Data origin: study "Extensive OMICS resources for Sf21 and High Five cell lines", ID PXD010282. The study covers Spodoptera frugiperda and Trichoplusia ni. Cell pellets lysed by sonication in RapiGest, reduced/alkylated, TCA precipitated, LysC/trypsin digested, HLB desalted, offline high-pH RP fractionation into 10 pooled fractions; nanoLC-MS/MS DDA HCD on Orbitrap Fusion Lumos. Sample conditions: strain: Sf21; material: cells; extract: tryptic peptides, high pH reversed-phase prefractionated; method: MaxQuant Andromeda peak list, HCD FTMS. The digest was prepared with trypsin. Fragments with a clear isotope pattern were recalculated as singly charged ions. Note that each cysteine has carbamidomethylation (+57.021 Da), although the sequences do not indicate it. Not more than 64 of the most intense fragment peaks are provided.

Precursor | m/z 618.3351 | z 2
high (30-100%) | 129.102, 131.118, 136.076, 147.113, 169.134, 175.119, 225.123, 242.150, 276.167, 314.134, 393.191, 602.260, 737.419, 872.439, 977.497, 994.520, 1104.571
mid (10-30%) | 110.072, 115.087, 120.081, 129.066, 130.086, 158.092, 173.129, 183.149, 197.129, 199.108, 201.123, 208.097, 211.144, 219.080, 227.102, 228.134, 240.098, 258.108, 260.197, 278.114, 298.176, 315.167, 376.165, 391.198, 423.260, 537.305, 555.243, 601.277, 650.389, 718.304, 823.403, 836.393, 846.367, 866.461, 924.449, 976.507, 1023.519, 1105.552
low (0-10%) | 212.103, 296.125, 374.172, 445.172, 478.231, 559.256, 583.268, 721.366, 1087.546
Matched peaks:
| m/z | ion |
|---|---|
| 147.11 | y1 |
| 260.20 | y2 |
| 423.26 | y3 |
| 537.31 | y4 |
| 650.39 | y5 |
| 737.42 | y6 |
| 866.46 | y7 |
| 994.52 | y8 |
| 242.15 | b2 |
| 129.10 | y1-H2O |
| 130.09 | y1-NH3 |
| 976.51 | y8-H2O |
| 977.50 | y8-NH3 |
| 1104.57 | y9-H2O |
| 1105.55 | y9-NH3 |
| 225.12 | b2-NH3 |
| 315.17 | SLN internal |
| 391.20 | LNY internal |
| 478.23 | SLNY internal |
| 136.08 | immonium Y |
Top hit: IQQESLNYIK (near certain, 99%)
Modifications: none
Theoretical neutral mass: 1234.6558 Da
Share of listed intensity explained: 35%
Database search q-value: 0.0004